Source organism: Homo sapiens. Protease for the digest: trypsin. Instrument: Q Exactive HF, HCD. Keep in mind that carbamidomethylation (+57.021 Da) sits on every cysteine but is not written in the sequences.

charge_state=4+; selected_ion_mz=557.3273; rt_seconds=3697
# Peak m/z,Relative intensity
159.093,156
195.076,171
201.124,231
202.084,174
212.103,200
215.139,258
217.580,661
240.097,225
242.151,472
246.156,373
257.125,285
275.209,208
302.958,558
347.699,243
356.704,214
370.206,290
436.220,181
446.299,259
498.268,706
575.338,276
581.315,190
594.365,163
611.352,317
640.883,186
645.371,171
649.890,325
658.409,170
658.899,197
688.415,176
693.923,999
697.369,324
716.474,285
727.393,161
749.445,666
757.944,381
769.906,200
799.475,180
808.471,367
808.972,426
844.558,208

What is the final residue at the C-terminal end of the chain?
Lysine, i.e. K.

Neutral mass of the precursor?
2225.280 Da, from (m/z − 1.00728) × 4.

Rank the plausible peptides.
LQQQLTQAQETLKSLGALKK (confidence 99%)

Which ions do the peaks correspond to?
693.92 is y13++ | 498.27 is b4 | 749.45 is y14-NH3++ | 242.15 is b2 | 808.97 is y15++ isotope | 757.94 is y14++ | 808.47 is y15++ | 649.89 is y12-NH3++ | 611.35 is b5 | 370.21 is b3 | 716.47 is y7 | 257.13 is internal-QQ | 215.14 is internal-LT | 201.12 is internal-SL | 844.56 is y8 | 275.21 is y2 | 799.48 is y15-H2O++ | 658.41 is y12++ | 594.37 is y11++

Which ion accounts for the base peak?
m/z 693.923 corresponds to y13++, i.e. the last 13 residues (AQETLKSLGALKK), charge 2+.